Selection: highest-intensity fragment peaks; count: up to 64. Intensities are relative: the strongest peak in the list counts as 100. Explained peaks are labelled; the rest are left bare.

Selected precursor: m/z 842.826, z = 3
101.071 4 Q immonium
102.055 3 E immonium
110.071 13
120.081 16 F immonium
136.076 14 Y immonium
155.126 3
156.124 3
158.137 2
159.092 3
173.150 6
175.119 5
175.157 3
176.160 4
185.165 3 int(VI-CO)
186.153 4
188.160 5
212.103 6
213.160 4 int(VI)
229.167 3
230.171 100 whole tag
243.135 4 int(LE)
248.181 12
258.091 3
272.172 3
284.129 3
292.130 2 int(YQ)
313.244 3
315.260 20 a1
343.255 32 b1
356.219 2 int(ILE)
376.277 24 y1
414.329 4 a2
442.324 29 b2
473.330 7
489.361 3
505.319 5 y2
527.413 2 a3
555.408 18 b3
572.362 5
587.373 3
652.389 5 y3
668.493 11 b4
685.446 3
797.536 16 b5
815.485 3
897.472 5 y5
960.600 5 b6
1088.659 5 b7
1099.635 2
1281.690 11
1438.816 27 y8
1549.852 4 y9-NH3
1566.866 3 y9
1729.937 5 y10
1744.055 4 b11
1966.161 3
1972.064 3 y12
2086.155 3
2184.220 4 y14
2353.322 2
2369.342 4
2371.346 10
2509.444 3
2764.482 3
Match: [TMT6plex]-IVILEYQPSK[TMT6plex]NMFEK[TMT6plex]
Match confidence: confident
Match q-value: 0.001 | Organism: Homo sapiens | Measured neutral mass: 2525.456 Da

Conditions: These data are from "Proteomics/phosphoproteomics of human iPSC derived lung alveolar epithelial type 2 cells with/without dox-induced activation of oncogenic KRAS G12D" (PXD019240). Species: Homo sapiens. Sample details: strain: iPSC line with NKX2-1 GFP and SFTPC tdTomato reporters; material: iPSC-derived alveolar epithelial type 2 cells; genotype: doxycycline-inducible KRAS G12D in AAVS1; extract: whole proteome; tmt mix: doxycycline vs vehicle. The protein sample was treated with trypsin for digestion. The instrument used was Q Exactive HF-X. Multiply charged fragments may be listed at their singly charged m/z, since the data were charge-deconvoluted.